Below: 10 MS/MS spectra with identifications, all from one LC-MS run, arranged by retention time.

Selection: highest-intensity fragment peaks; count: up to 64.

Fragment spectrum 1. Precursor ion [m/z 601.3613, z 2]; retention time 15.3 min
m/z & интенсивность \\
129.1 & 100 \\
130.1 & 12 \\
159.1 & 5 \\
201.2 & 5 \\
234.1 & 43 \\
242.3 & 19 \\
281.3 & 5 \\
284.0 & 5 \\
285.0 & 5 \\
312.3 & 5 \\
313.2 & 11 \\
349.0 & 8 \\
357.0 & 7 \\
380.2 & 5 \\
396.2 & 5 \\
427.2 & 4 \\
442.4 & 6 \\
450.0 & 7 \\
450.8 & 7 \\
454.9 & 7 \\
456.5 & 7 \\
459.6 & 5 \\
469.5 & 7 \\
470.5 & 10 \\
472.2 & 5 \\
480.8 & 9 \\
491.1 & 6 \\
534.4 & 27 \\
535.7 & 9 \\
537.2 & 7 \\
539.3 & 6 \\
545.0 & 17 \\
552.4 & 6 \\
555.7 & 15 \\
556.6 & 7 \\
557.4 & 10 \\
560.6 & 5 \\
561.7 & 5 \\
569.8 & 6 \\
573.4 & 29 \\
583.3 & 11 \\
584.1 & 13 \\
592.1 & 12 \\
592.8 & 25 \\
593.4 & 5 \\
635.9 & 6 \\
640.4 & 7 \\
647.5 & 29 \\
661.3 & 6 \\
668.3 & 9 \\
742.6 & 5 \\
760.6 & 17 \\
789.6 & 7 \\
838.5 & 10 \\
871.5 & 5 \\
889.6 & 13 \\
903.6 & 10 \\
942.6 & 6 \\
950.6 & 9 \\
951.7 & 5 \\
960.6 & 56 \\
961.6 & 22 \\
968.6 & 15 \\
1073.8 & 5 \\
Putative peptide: LKAEIIGKDSK
Estimated probability: 99%
Next best: -
Mass error: +0.2 ppm | Explained intensity: 57% | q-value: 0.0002 | Stretches of unproven order: G7-D9, S10-K11
Explained peaks:
- 129.1: y1-H2O
- 960.6: y9
- 234.1: y2
- 647.5: y6
- 534.4: y5
- 961.6: y9 iso1
- 242.3: b2
- 545.0: y10²⁺
- 760.6: y7
- 555.7: b5
- 968.6: b9
- 889.6: y8
- 313.2: b3
- 668.3: b6
- 480.8: y9²⁺
- 950.6: b9-H2O
- 556.6: b5 iso1
- 442.4: b4
- 942.6: y9-H2O
- 742.6: y7-H2O
- 871.5: y8-H2O

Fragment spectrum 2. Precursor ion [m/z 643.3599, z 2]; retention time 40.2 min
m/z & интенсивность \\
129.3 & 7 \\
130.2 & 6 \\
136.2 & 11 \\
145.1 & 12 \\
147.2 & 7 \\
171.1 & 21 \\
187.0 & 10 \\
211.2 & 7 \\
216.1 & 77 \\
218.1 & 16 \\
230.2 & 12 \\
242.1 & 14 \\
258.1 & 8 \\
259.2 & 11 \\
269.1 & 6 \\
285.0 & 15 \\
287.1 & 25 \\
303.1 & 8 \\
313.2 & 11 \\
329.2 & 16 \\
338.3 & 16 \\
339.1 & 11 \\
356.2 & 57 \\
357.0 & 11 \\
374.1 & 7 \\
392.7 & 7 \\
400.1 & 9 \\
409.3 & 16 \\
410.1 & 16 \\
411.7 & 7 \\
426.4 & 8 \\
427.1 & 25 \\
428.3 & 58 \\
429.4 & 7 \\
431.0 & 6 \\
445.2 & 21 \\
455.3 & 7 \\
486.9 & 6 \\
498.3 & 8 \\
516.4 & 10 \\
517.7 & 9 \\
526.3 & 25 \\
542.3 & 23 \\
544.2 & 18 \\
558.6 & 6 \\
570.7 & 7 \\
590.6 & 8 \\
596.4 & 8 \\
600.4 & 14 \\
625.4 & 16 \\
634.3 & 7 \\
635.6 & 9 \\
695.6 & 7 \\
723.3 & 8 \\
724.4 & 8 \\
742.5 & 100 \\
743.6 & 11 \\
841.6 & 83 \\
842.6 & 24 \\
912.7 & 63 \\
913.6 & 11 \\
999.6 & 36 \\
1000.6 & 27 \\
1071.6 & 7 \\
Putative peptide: SGAASAVVTNPIAK
Estimated probability: 99%
Next best: -
Mass error: +1.2 ppm | Explained intensity: 70% | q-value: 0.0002 | Source protein: 4-hydroxythreonine-4-phosphate dehydrogenase (pdxA, A9VXC3) | Taxon: Methylorubrum extorquens | Stretches of unproven order: S1-G2, V8-T9, P11-I12
Explained peaks:
- 742.5: y7
- 841.6: y8
- 216.1: b3
- 912.7: y9
- 428.3: y4
- 356.2: b5-H2O
- 999.6: y10
- 1000.6: y10 iso1
- 427.1: b6-H2O
- 526.3: b7-H2O
- 287.1: b4
- 842.6: y8 iso1
- 542.3: y5
- 445.2: b6
- 544.2: b7
- 218.1: y2
- 625.4: y6-H2O or b8-H2O
- 145.1: b2
- 743.6: y7 iso1
- 259.2: a4
- 357.0: b5-H2O iso1
- 313.2: y3-H2O
- 913.6: y9 iso1
- 724.4: y7-H2O
- 634.3: prec-H2O²⁺
- 147.2: y1
- 374.1: b5
- 429.4: y4 iso1
- 269.1: b4-H2O

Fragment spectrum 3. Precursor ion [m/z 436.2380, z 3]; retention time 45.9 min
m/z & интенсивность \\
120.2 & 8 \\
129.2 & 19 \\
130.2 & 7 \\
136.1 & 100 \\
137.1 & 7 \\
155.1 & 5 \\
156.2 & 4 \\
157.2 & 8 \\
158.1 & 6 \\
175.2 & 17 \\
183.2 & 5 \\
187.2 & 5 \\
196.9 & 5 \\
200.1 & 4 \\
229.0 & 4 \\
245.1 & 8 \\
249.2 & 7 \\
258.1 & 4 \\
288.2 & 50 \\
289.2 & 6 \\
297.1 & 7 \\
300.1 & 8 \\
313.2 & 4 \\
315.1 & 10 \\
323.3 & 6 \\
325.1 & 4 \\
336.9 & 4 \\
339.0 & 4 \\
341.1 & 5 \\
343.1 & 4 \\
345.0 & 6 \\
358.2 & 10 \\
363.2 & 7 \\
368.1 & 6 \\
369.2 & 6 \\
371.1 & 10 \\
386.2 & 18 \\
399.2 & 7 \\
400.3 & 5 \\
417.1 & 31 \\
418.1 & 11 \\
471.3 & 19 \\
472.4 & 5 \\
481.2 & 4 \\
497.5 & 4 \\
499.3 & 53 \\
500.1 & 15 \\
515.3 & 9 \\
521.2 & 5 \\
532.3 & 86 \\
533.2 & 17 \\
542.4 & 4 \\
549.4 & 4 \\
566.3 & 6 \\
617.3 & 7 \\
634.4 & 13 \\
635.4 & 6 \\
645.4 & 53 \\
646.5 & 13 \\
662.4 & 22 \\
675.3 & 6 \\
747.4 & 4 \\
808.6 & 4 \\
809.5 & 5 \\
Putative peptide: KADAIYLDEIR
Estimated probability: 99%
Next best: -
Mass error: -0.5 ppm | Explained intensity: 64% | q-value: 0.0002 | Source protein: GMP synthase [glutamine-hydrolyzing] (guaA, A0A1S1P2W7) | Taxon: Methylorubrum extorquens | Stretches of unproven order: K1-A2
Explained peaks:
- 136.1: immonium Y
- 532.3: y4
- 499.3: b5
- 645.4: y5
- 288.2: y2
- 417.1: y3
- 662.4: b6
- 386.2: b4
- 175.2: y1
- 533.2: y4 iso1
- 500.1: b5 iso1
- 646.5: y5 iso1
- 418.1: y3 iso1
- 315.1: b3
- 515.3: y4-NH3
- 157.2: y1-H2O
- 200.1: b2
- 808.6: y6

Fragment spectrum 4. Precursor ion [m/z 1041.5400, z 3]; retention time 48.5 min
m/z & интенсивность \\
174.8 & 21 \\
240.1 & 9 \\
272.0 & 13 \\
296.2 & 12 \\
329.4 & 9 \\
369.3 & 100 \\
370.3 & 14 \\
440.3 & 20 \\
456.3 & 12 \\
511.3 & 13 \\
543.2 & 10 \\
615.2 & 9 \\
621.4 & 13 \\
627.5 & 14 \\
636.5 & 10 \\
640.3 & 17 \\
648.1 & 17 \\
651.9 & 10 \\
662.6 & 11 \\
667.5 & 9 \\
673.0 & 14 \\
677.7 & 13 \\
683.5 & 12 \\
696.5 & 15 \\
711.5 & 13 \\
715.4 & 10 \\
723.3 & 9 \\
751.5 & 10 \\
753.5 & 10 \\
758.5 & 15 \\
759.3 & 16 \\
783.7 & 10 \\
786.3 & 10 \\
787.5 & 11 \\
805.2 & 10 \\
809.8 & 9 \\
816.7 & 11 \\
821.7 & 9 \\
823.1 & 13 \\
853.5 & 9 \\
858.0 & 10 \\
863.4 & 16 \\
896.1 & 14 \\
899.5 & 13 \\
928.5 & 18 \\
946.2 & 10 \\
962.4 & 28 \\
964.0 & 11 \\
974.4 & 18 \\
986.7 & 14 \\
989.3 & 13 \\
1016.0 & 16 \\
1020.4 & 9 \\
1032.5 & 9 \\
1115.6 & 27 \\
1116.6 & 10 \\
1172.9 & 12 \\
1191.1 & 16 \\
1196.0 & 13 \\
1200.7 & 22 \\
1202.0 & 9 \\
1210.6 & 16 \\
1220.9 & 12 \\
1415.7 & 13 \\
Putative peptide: LTVQTAQGQKGPQVTAVNSVDTSTAEAAPPR
Estimated probability: 90%
Next best: -
Mass error: -0.7 ppm | Explained intensity: 32% | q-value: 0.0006 | Stretches of unproven order: L1-T5, A6-Q7, G8-A16, N18-V20, D21-T24, P29-R31
Explained peaks:
- 369.3: y3
- 1115.6: y11
- 440.3: y4
- 640.3: y6
- 1191.1: y24²⁺
- 370.3: y3 iso1
- 1415.7: y14
- 899.5: y9 or a9
- 711.5: y7
- 511.3: y5
- 296.2: b3-H2O
- 1116.6: y11 iso1
- 946.2: b19-H2O²⁺
- 805.2: b16²⁺
- 543.2: b5

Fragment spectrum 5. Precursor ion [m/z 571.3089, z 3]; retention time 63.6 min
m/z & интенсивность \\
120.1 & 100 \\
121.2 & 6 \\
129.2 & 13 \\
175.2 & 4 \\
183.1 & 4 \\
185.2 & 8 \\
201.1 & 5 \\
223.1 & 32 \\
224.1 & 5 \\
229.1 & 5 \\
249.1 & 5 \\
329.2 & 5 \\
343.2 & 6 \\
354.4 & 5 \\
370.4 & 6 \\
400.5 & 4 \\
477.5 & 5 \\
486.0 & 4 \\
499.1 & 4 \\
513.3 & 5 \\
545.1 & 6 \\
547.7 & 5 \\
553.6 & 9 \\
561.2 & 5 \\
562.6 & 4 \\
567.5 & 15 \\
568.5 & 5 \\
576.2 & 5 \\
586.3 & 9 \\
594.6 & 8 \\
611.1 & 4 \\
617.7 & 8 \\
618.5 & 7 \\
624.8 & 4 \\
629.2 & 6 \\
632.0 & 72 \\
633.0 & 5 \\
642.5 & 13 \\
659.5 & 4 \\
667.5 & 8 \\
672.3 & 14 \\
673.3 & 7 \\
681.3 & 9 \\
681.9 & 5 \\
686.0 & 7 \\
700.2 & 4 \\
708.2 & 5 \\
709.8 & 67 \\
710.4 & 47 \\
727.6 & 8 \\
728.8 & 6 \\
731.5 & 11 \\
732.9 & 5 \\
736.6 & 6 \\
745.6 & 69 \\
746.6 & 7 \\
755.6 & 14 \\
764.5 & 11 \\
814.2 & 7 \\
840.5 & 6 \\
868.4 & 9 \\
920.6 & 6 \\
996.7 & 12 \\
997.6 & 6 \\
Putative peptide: VREISGIIQHEVGAFG
Estimated probability: 99%
Next best: -
Mass error: -0.3 ppm | Explained intensity: 53% | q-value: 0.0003 | Stretches of unproven order: V1-G6, I8-Q9, H10-E11, F15-G16
Explained peaks:
- 120.1: immonium F
- 632.0: b11²⁺
- 745.6: b14²⁺
- 709.8: b13²⁺
- 223.1: y2
- 567.5: b10²⁺ or b5-H2O
- 755.6: b7
- 642.5: b6
- 996.7: b9
- 681.3: b12²⁺
- 727.6: a7
- 997.6: b9 iso1

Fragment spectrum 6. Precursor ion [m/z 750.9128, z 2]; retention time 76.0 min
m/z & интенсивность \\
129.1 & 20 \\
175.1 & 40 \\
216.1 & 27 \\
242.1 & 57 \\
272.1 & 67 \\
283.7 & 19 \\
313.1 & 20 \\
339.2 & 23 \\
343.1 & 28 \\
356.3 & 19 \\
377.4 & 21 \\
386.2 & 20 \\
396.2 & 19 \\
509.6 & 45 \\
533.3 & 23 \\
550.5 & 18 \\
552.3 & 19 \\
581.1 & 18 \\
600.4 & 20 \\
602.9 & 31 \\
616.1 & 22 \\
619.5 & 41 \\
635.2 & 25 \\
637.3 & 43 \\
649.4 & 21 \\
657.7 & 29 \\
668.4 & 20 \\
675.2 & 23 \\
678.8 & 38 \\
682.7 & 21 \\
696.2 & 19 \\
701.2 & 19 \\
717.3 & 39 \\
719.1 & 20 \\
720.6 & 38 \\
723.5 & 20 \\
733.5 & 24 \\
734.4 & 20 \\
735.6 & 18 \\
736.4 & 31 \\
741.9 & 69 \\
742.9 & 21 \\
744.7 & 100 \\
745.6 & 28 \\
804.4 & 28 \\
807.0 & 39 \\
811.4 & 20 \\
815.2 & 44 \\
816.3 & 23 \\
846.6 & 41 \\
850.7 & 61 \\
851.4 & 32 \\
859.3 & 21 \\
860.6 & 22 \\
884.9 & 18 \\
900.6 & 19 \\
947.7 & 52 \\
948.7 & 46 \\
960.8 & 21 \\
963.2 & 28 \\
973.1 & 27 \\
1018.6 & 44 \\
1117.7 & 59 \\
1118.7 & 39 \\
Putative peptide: AGLAAGLTIDQFAPR
Estimated probability: 99%
Next best: -
Mass error: +0.9 ppm | Explained intensity: 28% | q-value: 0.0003 | Stretches of unproven order: A1-G2, G6-L7, D10-F12
Explained peaks:
- 741.9: prec-H2O²⁺
- 272.1: y2
- 1117.7: y10
- 242.1: b3
- 947.7: y8
- 846.6: y7
- 175.1: y1
- 1118.7: y10 iso1
- 343.1: y3
- 733.5: y6
- 129.1: b2
- 600.4: y5-H2O
- 313.1: b4
- 356.3: a5

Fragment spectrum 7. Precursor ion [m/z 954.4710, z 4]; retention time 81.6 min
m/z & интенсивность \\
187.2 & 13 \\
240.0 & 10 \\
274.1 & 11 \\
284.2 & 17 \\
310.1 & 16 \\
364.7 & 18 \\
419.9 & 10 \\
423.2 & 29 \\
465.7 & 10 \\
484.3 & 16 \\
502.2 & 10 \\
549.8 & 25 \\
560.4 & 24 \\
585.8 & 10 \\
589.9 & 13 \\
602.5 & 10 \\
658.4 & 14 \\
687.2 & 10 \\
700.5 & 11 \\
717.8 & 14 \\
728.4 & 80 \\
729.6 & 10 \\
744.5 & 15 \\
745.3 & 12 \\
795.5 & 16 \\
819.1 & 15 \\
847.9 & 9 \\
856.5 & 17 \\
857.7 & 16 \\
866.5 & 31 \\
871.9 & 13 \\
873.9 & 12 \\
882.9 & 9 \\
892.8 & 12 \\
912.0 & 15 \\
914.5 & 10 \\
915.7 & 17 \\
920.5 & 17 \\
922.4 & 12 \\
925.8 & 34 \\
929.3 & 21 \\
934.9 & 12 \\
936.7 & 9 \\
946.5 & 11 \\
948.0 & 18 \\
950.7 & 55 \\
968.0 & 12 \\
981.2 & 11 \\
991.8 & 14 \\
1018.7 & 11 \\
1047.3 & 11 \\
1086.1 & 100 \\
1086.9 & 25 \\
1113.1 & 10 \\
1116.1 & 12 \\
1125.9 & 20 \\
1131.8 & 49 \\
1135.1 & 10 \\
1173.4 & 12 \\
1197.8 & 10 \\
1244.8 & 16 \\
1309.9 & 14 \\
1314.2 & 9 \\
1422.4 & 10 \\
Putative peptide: DGHLHPDAIAAVMAADHGDAFGVLGPHQVAPGTWEVR
Estimated probability: 90%
Next best: -
Mass error: +3.0 ppm | Explained intensity: 26% | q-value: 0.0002 | Source protein: 1,4-alpha-glucan branching enzyme GlgB (glgB, A0A1S1PA53) | Taxon: Methylorubrum extorquens | Stretches of unproven order: D1-H3, P6-A11, M13-A14, D16-H17, F21-V23, L24-V29, A30-E35, V36-R37
Explained peaks:
- 1131.8: y33³⁺
- 925.8: y17²⁺
- 423.2: b4
- 549.8: b11²⁺
- 560.4: b5
- 948.0: b19²⁺
- 915.7: y8
- 310.1: b3
- 1309.9: y25²⁺
- 1173.4: y22²⁺
- 1047.3: y20²⁺
- 700.5: b14²⁺
- 1018.7: y19²⁺
- 274.1: y2
- 1135.1: b23²⁺
- 1197.8: b12

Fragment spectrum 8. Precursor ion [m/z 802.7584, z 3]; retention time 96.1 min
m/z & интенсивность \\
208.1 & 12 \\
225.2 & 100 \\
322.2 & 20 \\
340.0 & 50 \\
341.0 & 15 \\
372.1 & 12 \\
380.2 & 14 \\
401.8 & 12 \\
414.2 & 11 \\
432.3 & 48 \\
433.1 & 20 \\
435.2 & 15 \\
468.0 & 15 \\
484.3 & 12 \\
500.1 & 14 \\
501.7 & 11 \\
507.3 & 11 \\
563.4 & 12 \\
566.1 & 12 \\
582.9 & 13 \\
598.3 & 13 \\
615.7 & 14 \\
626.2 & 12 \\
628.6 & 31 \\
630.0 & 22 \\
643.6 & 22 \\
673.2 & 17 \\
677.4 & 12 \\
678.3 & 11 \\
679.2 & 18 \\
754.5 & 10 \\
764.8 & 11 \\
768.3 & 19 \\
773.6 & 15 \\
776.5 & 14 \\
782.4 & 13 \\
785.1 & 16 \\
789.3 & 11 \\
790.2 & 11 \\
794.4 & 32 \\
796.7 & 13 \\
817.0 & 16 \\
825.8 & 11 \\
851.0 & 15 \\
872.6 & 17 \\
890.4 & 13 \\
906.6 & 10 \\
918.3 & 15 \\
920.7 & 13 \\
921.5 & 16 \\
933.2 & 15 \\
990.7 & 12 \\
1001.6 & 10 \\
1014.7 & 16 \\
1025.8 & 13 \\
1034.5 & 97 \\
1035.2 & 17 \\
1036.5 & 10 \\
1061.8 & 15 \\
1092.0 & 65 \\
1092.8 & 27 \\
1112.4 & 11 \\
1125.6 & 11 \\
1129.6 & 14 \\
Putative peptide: SHDPAIELAETLKELMPVPTSK
Estimated probability: 99%
Next best: -
Mass error: +0.9 ppm | Explained intensity: 39% | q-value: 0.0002 | Stretches of unproven order: S1-H2, P4-A9, E10-T11, L15-M16, P17-V18, P19-K22
Explained peaks:
- 225.2: b2
- 1034.5: y19²⁺
- 1092.0: y20²⁺
- 340.0: b3
- 432.3: y4
- 628.6: y6
- 322.2: b3-H2O
- 872.6: y8
- 468.0: b9²⁺
- 1129.6: y10
- 582.9: b11²⁺
- 1001.6: y9

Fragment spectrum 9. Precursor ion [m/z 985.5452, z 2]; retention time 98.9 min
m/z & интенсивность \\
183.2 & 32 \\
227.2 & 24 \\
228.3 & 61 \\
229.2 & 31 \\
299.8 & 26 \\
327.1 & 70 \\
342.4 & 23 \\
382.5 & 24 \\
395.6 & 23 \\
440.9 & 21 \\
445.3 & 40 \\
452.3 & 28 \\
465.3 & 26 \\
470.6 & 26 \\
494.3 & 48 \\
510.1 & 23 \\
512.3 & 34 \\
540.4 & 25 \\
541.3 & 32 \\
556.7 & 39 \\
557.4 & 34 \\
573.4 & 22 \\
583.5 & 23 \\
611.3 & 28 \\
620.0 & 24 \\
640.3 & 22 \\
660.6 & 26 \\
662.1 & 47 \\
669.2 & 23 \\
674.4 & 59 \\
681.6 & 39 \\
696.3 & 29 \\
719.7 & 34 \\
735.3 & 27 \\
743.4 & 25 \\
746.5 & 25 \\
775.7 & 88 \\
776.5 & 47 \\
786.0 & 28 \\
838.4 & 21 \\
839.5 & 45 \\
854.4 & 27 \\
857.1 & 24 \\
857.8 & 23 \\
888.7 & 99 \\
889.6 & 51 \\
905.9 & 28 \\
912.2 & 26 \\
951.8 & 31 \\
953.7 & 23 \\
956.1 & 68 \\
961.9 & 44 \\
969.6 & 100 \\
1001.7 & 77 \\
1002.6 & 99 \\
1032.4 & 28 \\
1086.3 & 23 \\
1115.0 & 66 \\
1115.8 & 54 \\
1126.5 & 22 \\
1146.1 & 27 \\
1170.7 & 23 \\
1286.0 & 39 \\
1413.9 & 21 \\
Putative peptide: LDINTEGLLLLTNDGGLAK
Estimated probability: 99%
Next best: -
Mass error: +1.4 ppm | Explained intensity: 32% | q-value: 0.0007 | Source protein: Pseudouridine synthase (KEC54_21785, A0AAX3WC06) | Taxon: Methylorubrum extorquens | Stretches of unproven order: L1-I3, N4-T5, E6-G7, N13-D14, G15-K19
Explained peaks:
- 969.6: b9
- 888.7: y9
- 775.7: y8
- 1001.7: y10
- 1115.0: y11
- 674.4: y7
- 889.6: y9 iso1
- 839.5: b8-NH3
- 445.3: y5
- 540.4: b5-NH3
- 743.4: b7
- 669.2: b6-NH3
- 342.4: b3
- 1413.9: y14
- 838.4: b8-H2O

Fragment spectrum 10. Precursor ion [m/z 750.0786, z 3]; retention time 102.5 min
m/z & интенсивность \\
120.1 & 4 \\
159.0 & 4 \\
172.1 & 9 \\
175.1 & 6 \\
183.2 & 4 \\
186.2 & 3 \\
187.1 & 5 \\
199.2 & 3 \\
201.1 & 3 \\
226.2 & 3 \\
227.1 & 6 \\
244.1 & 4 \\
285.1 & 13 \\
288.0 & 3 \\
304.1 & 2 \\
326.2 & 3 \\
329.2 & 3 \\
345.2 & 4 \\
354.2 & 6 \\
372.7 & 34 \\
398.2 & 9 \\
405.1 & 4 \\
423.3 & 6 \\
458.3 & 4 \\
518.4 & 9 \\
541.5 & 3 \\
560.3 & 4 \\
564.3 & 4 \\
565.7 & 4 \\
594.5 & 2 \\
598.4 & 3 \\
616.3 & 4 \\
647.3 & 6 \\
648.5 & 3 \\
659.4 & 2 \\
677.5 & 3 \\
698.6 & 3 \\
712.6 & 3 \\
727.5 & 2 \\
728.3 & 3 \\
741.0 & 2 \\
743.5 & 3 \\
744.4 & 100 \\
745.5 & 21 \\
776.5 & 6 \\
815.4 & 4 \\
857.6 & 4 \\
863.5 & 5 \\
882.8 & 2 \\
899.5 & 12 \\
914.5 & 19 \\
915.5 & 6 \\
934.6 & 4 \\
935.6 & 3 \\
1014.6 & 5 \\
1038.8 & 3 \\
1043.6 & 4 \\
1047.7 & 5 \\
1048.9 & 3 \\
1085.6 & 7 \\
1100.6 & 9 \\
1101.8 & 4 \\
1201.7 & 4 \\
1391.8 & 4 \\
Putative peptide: GAGPAPILVSALTGEGLPELTER
Estimated probability: 99%
Next best: -
Mass error: +1.3 ppm | Explained intensity: 64% | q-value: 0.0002 | Source protein: GTPase HflX (hflX, A0A2N9AQC5) | Taxon: Methylorubrum extorquens | Stretches of unproven order: G1-G3, P4-A5, L20-T21
Explained peaks:
- 744.4: y6
- 372.7: y6²⁺
- 745.5: y6 iso1
- 914.5: y8
- 899.5: y17²⁺
- 1100.6: y10
- 518.4: y4
- 776.5: b9
- 354.2: b5
- 175.1: y1
- 647.3: y5
- 915.5: y8 iso1
- 1047.7: b12
- 863.5: b10
- 1201.7: y11
- 934.6: b11
- 1043.6: y9
- 564.3: b7
- 1391.8: b16
- 326.2: a5
- 677.5: b8
- 1048.9: b12 iso1
- 186.2: b3
- 935.6: b11 iso1
- 304.1: y2

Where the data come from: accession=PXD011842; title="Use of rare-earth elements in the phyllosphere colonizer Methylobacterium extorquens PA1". The material is from Methylorubrum extorquens PA1. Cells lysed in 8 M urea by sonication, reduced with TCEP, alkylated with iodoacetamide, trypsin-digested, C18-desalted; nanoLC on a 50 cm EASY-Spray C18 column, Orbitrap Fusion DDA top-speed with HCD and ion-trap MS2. Recorded for this sample: strain: PA1; material: bacterial cells. Proteins were proteolysed with trypsin. Acquired on Orbitrap Fusion with HCD. Expect fragment mass errors of up to 0.5 m/z.